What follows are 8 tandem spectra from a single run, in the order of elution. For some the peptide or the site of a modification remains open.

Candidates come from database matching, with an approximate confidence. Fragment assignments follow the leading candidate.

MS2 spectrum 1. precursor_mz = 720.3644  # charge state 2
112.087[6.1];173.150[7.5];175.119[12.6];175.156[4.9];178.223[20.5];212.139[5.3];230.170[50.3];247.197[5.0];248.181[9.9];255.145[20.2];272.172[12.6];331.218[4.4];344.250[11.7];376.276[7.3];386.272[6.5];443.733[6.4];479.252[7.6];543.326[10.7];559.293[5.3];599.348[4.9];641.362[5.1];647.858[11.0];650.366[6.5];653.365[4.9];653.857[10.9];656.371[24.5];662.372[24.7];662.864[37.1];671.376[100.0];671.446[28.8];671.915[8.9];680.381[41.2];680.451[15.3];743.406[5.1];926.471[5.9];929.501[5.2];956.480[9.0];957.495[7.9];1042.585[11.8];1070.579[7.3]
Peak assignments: y1 175.119; y2 272.172; y5 543.326; y7 743.406; b1 386.272; y2-NH3 255.145; y10-H3PO4 956.480; b4-H3PO4 599.348; b7-H3PO4^2+ 443.733; b8-H3PO4 957.495; b8-H3PO4^2+ 479.252; b9-H3PO4 1070.579; parent-H3PO4^2+ 671.376; imm. R-NH3 112.087; intact tag 230.170
Rank 1: [TMT6plex]-RGSS[Phospho]AESALPR
Confidence in the match: 0.75
Could also be: [TMT6plex]-RGS[Phospho]SAESALPR, probability 0.25
Positional isomers that this scan does not fully resolve.
Protein match: Striated muscle-specific serine/threonine-protein kinase (Speg, Q62407) | Location: 2017-2027 | Precursor neutral mass: 1438.714 Da

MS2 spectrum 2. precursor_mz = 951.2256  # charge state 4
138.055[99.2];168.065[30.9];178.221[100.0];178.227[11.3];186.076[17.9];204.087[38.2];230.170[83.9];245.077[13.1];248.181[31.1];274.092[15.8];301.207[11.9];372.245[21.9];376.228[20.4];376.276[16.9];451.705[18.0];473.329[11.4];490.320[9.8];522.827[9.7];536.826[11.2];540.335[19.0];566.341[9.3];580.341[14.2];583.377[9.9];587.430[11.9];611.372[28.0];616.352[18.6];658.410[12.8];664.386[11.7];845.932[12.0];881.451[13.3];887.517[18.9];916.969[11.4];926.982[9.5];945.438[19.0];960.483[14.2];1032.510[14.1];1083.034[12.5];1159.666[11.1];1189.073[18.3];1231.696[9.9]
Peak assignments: y1 376.276; y6 887.517; y9 1231.696; y9^2+ 616.352; y14^2+ 845.932; y15^2+ 881.451; y16^2+ 916.969; y17^2+ 960.483; y19^2+ 1032.510; y20^2+ 1083.034; y22^2+ 1189.073; b1 587.430; b6-H3PO4^2+ 536.826; b7-H3PO4 1159.666; b7-H3PO4^2+ 580.341; b9-H3PO4^2+ 664.386; intact tag 230.170
Rank 1: [TMT6plex]-K[TMT6plex]LS[Phospho]SSESPAPDTGSSAASGEADTSRPGTQQK[TMT6plex]
Confidence in the match: 0.30
Could also be: [TMT6plex]-K[TMT6plex]LSS[Phospho]SESPAPDTGSSAASGEADTSRPGTQQK[TMT6plex], probability 0.25; [TMT6plex]-K[TMT6plex]LSSS[Phospho]ESPAPDTGSSAASGEADTSRPGTQQK[TMT6plex], probability 0.20; [TMT6plex]-K[TMT6plex]LSSSES[Phospho]PAPDTGSSAASGEADTSRPGTQQK[TMT6plex], probability 0.10
Positional isomers that this scan does not fully resolve.
Protein match: Kinesin-like protein KIF21A (Kif21a, Q9QXL2) | Location: 853-883 | Precursor neutral mass: 3800.873 Da

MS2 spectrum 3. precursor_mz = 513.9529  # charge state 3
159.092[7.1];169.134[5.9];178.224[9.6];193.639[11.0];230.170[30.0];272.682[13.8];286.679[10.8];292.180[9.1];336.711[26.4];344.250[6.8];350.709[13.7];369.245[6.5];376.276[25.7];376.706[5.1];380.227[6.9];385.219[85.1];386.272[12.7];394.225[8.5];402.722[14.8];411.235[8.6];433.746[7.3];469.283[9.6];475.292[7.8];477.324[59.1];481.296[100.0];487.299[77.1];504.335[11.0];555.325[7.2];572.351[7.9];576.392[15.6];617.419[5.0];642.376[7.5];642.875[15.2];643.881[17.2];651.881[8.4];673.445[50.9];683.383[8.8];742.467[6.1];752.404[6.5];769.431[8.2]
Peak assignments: y1 376.276; y2 477.324; y3 576.392; y4 673.445; b1 386.272; b1^2+ 193.639; b2 572.351; b2^2+ 286.679; b3^2+ 350.709; y5-H3PO4 742.467; b2-NH3 555.325; b3-NH3 683.383; b4-H3PO4 769.431; b4-H3PO4^2+ 385.219; b5-H3PO4^2+ 433.746; parent-H3PO4^3+ 481.296; imm. W 159.092; intact tag 230.170
Rank 1: [TMT6plex]-RWQS[Phospho]PVTK[TMT6plex]
Confidence in the match: 0.99
Could also be: n/a
Precursor mass error: -0.5 ppm | Share of listed intensity explained: 62% | Protein match: Serine/arginine repetitive matrix protein 1 (Srrm1, Q52KI8) | Location: 547-554 | Precursor neutral mass: 1538.837 Da

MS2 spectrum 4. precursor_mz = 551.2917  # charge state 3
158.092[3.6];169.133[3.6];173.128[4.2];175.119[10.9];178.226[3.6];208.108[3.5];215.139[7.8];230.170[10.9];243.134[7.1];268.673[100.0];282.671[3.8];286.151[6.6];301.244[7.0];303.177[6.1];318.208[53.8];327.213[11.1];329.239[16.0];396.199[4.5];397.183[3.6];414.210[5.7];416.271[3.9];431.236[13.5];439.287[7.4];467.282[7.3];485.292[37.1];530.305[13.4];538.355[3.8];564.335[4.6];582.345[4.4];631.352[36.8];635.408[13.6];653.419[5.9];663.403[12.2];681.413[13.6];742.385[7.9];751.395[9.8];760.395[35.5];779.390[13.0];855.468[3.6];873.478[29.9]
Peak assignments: y1 175.119; y2 303.177; y3 431.236; y4 530.305; y5 631.352; y6 760.395; y7 873.478; b1 329.239; b2 416.271; b5 779.390; y1-NH3 158.092; y2-NH3 286.151; y3-NH3 414.210; y6-H2O 742.385; y7-H2O 855.468; b3-H3PO4 485.292; b4-H3PO4 582.345; b5-H3PO4 681.413; a1 301.244; a5 751.395; int LE-CO 215.139; int LE 243.134; intact tag 230.170
Rank 1: [TMT6plex]-VSS[Phospho]PVLETVQQR
Confidence in the match: 0.98
Could also be: n/a
Precursor mass error: -0.7 ppm | Share of listed intensity explained: 55% | Protein match: Serine/arginine repetitive matrix protein 2 (Srrm2, Q8BTI8) | Location: 1358-1369 | Precursor neutral mass: 1650.853 Da

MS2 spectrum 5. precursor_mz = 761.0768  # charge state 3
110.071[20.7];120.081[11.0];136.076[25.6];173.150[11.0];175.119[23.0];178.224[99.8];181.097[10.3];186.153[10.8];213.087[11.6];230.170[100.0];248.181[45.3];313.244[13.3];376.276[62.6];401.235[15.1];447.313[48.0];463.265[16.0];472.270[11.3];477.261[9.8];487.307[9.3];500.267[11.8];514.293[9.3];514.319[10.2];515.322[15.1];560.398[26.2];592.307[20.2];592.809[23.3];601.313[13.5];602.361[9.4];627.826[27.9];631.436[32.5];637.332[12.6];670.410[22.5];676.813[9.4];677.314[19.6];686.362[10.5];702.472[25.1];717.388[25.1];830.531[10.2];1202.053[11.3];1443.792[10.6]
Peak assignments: y1 376.276; y2 447.313; y3 560.398; y4 631.436; y5 702.472; y6 830.531; b9^2+ 676.813; b3-H3PO4 602.361; b4-H3PO4 717.388; b6-H3PO4^2+ 477.261; b8-H3PO4^2+ 592.307; b9-H3PO4^2+ 627.826; imm. H 110.071; imm. F 120.081; intact tag 230.170; b8-H3PO4^2+ isotope 592.809
Rank 1: [TMT6plex]-FRS[Phospho]DVHTEAVQAALAK[TMT6plex]
Confidence in the match: 0.98
Could also be: n/a
Precursor mass error: +2.3 ppm | Share of listed intensity explained: 51% | Protein match: Disco interacting protein 2 homolog A (Dip2a, D3Z7D3) | Location: 91-106 | Precursor neutral mass: 2280.209 Da

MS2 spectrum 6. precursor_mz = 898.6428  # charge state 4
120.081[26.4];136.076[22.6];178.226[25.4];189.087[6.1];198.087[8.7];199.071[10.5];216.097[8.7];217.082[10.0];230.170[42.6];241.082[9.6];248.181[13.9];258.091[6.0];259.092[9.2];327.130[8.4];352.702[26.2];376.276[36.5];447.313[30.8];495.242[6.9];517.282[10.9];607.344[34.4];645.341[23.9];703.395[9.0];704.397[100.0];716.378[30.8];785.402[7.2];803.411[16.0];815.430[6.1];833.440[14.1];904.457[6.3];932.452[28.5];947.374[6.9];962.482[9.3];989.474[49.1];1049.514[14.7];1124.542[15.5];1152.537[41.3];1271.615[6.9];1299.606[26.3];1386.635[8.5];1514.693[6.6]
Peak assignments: y1 376.276; y2 447.313; y3 607.344; y4 704.397; y4^2+ 352.702; y5 833.440; y6 962.482; y7 1049.514; b3 517.282; b4 645.341; b5 716.378; b6 803.411; b7 932.452; b8 989.474; b9 1152.537; b10 1299.606; b11 1386.635; b12 1514.693; y5-H2O 815.430; b6-H2O 785.402; a7 904.457; a9 1124.542; a10 1271.615; int SE-CO 189.087; int SQ-H2O 198.087; int SE-H2O 199.071; int SQ 216.097; int SE 217.082; int EE-H2O 241.082; int PC[Carbamidomethyl] 258.091; int EE 259.092; imm. F 120.081; imm. Y 136.076; intact tag 230.170
Rank 1: [TMT6plex]-EGTQASEGYFSQS[Phospho]QEEEFAQSEEPC[Carbamidomethyl]AK[TMT6plex]
Confidence in the match: 0.95
Could also be: n/a
Precursor mass error: -0.5 ppm | Share of listed intensity explained: 91% | Protein match: Drebrin (Dbn1, Q9QXS6) | Location: 646-672 | Precursor neutral mass: 3590.542 Da

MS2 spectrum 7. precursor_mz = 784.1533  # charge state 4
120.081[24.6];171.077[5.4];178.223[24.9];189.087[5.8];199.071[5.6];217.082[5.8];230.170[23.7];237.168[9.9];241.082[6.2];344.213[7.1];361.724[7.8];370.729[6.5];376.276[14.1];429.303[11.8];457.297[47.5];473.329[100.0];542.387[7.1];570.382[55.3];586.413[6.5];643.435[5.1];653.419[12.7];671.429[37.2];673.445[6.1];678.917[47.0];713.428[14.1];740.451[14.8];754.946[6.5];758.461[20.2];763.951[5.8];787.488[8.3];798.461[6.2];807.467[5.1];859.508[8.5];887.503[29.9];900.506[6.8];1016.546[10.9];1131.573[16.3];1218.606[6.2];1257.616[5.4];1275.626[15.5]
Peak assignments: y1 376.276; y2 473.329; y2^2+ 237.168; y3 586.413; y4 673.445; y5 787.488; y8^2+ 678.917; b2 344.213; b3 457.297; b4 570.382; b5 671.429; b6 758.461; b7 887.503; b8 1016.546; b9 1131.573; b10 1218.606; b11 1275.626; y9-H3PO4^2+ 713.428; y10-H3PO4^2+ 763.951; y11-H3PO4^2+ 807.467; b5-H2O 653.419; b6-H2O 740.451; b11-H2O 1257.616; a3 429.303; a4 542.387; a5 643.435; a7 859.508; int TS-H2O 171.077; int TS 189.087; int SE-H2O 199.071; int SE 217.082; imm. F 120.081; intact tag 230.170
Rank 1: [TMT6plex]-GGLLTSEEDSGFSTS[Phospho]PK[TMT6plex]DNSLPK[TMT6plex]
Confidence in the match: 0.98
Could also be: n/a
Precursor mass error: +0.1 ppm | Share of listed intensity explained: 90% | Precursor neutral mass: 3132.584 Da

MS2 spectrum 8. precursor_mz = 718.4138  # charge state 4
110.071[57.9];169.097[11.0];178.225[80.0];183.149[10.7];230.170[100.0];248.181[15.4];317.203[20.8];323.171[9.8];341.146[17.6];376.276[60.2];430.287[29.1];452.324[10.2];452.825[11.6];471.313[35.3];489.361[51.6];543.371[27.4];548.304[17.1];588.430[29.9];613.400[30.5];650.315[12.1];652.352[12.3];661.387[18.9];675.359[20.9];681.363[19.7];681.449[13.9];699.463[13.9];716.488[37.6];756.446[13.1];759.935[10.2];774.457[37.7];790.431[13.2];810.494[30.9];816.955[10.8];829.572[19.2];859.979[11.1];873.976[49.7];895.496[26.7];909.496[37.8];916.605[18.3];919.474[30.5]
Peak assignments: y1 376.276; y2 489.361; y3 588.430; y4 716.488; y5 829.572; y6 916.605; b3 548.304; b4 661.387; b5 790.431; b6 919.474; b9^2+ 759.935; b10^2+ 816.955; b11^2+ 873.976; b12^2+ 909.496; b13^3+ 652.352; b14^3+ 681.363; y4-NH3 699.463; imm. H 110.071; intact tag 230.170
Rank 1: [TMT6plex]-GFNLEELEK[TMT6plex]NNAHSIQVLK[TMT6plex]
Confidence in the match: 0.99
Could also be: n/a
Precursor mass error: -0.3 ppm | Share of listed intensity explained: 56% | Protein match: Guanine nucleotide-binding protein-like 3 (Gnl3, Q8CI11) | Location: 421-439 | Precursor neutral mass: 2869.626 Da

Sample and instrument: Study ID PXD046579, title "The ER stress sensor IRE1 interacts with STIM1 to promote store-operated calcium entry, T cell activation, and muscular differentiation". The specimen is from Mus musculus. Sample details: strain: mouse embryonic fibroblasts; material: cells; medium: 25 mM glucose medium; extract: Fe-NTA phosphopeptide enrichment; mixed genotypes: IRE1 knockout and IRE1 knockout with IRE1-HA re-expression. The digest was prepared with trypsin. Spectra were acquired by HCD fragmentation; the instrument was Orbitrap Fusion Lumos.